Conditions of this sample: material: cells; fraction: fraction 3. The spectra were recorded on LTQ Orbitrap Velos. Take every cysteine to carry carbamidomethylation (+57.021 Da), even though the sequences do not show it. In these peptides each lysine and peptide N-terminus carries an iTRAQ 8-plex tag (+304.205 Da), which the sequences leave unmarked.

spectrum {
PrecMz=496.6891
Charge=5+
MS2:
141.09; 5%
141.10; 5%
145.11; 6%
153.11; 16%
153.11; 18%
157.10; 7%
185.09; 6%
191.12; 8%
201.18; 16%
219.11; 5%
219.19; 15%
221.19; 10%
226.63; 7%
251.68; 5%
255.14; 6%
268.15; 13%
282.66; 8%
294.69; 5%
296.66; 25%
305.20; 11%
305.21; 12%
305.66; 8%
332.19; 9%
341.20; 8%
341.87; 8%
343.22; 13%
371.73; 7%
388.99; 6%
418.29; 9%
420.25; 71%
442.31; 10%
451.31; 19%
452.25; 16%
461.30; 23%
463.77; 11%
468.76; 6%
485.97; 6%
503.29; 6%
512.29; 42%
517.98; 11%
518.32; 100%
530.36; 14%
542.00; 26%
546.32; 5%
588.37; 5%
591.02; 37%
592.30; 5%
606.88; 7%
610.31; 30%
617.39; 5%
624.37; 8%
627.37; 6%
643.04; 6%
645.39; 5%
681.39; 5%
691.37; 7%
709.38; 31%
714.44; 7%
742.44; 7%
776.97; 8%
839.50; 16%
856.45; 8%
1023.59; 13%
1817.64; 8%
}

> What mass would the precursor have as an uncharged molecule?
Evaluating 5 × (m/z − 1.00728) gives 2478.409 Da.

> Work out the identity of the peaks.
451.31 is y1, 588.37 is y2, 294.69 is y2++, 343.22 is y3++, 742.44 is y4, 371.73 is y4++, 839.50 is y5, 420.25 is y5++, 463.77 is y6++, 1023.59 is y7, 512.29 is y7++, 341.87 is y7+++, 485.97 is y8+++, 776.97 is y9++, 518.32 is y9+++, 542.00 is y10+++, 591.02 is y11+++, 643.04 is y13+++, 452.25 is b1, 610.31 is b3, 709.38 is b4, 856.45 is b5, 503.29 is y7-H2O++, 546.32 is b3-CH4SO, 592.30 is b3-H2O, 645.39 is b4-CH4SO, 691.37 is b4-H2O, 681.39 is a4, 157.10 is internal GV, 185.09 is internal PS, 191.12 is internal FA-CO, 219.11 is internal FA, 530.36 is internal PK, 617.39 is internal KPS, 714.44 is internal PKPS, 305.21 is intact tag

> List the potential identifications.
  M[Oxidation]TGVFAPKPSPGPHK | 0.99

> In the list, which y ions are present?
y1, y2, y3, y4, y5, y6, y7, y8, y9, y10, y11 and y13.

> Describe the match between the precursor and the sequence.
The deviation from the calculated m/z of 496.6910 is -3.8 ppm.

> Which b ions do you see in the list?
b1, b3, b4 and b5.

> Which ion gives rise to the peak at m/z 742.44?
The ion y4 accounts for m/z 742.44: the last 4 residues (GPHK), charge 1+.